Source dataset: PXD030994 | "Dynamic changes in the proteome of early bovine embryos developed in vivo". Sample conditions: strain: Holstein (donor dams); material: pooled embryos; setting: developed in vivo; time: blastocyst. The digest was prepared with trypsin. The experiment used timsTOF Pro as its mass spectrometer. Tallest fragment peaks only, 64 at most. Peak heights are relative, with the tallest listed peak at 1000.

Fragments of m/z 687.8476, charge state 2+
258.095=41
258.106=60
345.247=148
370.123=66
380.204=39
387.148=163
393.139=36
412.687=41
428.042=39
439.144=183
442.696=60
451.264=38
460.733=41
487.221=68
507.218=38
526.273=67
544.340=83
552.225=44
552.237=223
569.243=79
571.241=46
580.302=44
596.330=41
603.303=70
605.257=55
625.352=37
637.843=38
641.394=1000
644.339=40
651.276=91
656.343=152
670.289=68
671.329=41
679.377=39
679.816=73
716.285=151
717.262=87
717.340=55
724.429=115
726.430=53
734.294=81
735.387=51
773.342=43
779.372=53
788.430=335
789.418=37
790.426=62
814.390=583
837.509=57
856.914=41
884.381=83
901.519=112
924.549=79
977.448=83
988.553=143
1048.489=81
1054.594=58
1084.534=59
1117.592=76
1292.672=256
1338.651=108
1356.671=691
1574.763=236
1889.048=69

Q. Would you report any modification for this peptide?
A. The answer is yes: oxidation on M6.

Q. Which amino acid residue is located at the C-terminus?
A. Lysine (K).

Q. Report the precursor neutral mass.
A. From (m/z − 1.00728) × 2 we get 1373.681 Da.

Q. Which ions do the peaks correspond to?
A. 258.11 b_2; 345.25 y_3; 370.12 b_3-NH3; 387.15 b_3; 451.26 y_8++; 544.34 y_5; 569.24 b_5-H2O; 641.39 y_6; 716.29 b_6-H2O; 717.26 b_6-NH3; 724.43 y_7-CH4SO; 734.29 b_6; 788.43 y_7; 837.51 y_8-CH4SO; 884.38 b_8-H2O; 901.52 y_8; 924.55 y_9-CH4SO; 988.55 y_9; 1117.59 y_10

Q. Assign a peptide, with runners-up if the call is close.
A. QEESLM[Oxidation]PAQVVK 99%
Probable second peptide in the scan: TTFHPVGSSVAYPNHYQR [z=3] - 717.34 y_5; 814.39 y_6; 977.45 y_7; 1048.49 y_8; 1084.53 b_11; 1574.76 y_14